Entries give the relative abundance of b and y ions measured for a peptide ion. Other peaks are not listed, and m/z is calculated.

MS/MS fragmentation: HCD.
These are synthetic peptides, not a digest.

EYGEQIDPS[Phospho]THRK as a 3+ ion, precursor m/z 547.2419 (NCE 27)
147.113(32)[y1] 293.113(14)[b2] 303.214(6)[y2] 350.135(6)[b3] 403.189(100)[y6(2+)]
460.703(34)[y7(2+)] 517.245(35)[y8(2+)] 581.274(26)[y9(2+)] 645.796(6)[y10(2+)] 674.306(59)[y11(2+)]
805.372(29)[y6] 835.347(8)[b7] 920.399(9)[y7]

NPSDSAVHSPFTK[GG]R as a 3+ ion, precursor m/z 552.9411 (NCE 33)
175.119(15)[y1] 212.103(15)[b2] 299.135(3)[b3] 381.716(25)[y5(2+)] 404.683(6)[b8(2+)]
417.257(9)[y2] 425.233(11)[y6(2+)] 493.762(34)[y7(2+)] 518.305(23)[y3] 543.296(11)[y8(2+)]
578.815(27)[y9(2+)] 622.331(39)[y10(2+)] 665.373(15)[y4] 679.844(23)[y11(2+)] 723.360(68)[y12(2+)]
762.426(100)[y5] 771.887(14)[y13(2+)] 849.458(60)[y6] 986.517(23)[y7]

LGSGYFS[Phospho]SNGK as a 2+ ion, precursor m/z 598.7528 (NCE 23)
147.113(34)[y1] 171.113(46)[b2] 258.145(32)[b3] 315.166(19)[b4] 318.177(11)[y3]
441.673(11)[y7(2+)] 478.230(41)[b5] 513.700(50)[y9(2+)] 542.211(50)[y10(2+)] 572.208(36)[y5]
625.298(20)[b6] 719.276(100)[y6] 882.339(31)[y7] 939.361(48)[y8] 1026.393(47)[y9]
1083.414(62)[y10]

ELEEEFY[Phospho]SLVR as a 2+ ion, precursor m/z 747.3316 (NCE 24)
175.119(29)[y1] 243.134(21)[b2] 274.187(21)[y2] 372.177(16)[b3] 387.271(8)[y3]
432.704(13)[y6(2+)] 474.303(34)[y4] 497.226(7)[y7(2+)] 501.219(13)[b4] 561.747(11)[y8(2+)]
626.268(24)[y9(2+)] 630.262(13)[b5] 682.810(5)[y10(2+)] 717.333(72)[y5] 777.330(6)[b6]
864.402(100)[y6] 993.444(39)[y7] 1020.360(2)[b7] 1107.392(1)[b8] 1122.487(43)[y8]
1220.476(2)[b9] 1251.529(30)[y9]

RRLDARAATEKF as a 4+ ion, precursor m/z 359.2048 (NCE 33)
157.108(12)[b2(2+)] 166.086(100)[y1] 256.824(12)[b6(3+)] 271.164(93)[b4(2+)] 280.503(7)[b7(3+)]
294.181(8)[y2] 304.182(8)[b8(3+)] 306.682(4)[b5(2+)] 337.865(21)[b9(3+)] 380.879(47)[b10(3+)]
384.733(6)[b6(2+)] 423.578(22)[b11(3+)] 455.770(10)[b8(2+)] 506.294(11)[b9(2+)] 541.320(17)[b4]
570.815(24)[b10(2+)] 612.358(5)[b5]

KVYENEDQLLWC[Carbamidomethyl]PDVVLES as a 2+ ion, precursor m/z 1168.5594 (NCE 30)
106.050(2)[y1] 228.171(6)[b2] 235.092(15)[y2] 348.177(17)[y3] 391.234(8)[b3]
447.245(13)[y4] 520.277(10)[b4] 560.269(7)[b9(2+)] 616.812(11)[b10(2+)] 634.320(5)[b5]
709.851(20)[b11(2+)] 758.393(74)[y7] 763.362(12)[b6] 789.867(29)[b12(2+)] 878.389(20)[b7]
895.906(11)[b14(2+)] 918.424(48)[y8] 945.441(24)[b15(2+)] 994.975(12)[b16(2+)] 1006.448(29)[b8]
1051.517(6)[b17(2+)] 1104.503(19)[y9] 1119.532(67)[b9] 1217.587(4)[y10] 1232.616(100)[b10]
1418.695(68)[b11] 1578.726(17)[b12]

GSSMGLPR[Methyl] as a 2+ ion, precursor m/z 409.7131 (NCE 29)
145.061(5)[b2] 189.135(5)[y1] 232.093(4)[b3] 286.187(19)[y2] 294.170(3)[y5(2+)]
399.271(11)[y3] 456.293(100)[y4] 587.333(26)[y5] 674.365(17)[y6]

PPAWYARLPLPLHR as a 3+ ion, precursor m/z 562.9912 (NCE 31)
175.119(22)[y1] 195.113(3)[b2] 261.661(4)[y4(2+)] 266.150(2)[b3] 421.719(4)[b7(2+)]
425.262(1)[y3] 478.261(4)[b8(2+)] 522.315(14)[y4] 526.787(2)[b9(2+)] 536.841(4)[y9(2+)]
583.329(7)[b10(2+)] 618.372(17)[y10(2+)] 635.399(2)[y5] 688.398(16)[b12(2+)] 711.412(32)[y11(2+)]
732.452(8)[y6] 746.930(41)[y12(2+)] 756.927(4)[b13(2+)] 795.457(100)[y13(2+)] 842.431(7)[b7]
845.536(2)[y7]

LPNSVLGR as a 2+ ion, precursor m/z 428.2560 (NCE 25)
211.144(4)[b2] 232.140(2)[y2] 345.224(6)[y3] 371.714(100)[y7(2+)] 444.293(4)[y4]
531.325(9)[y5] 645.368(18)[y6] 742.421(8)[y7]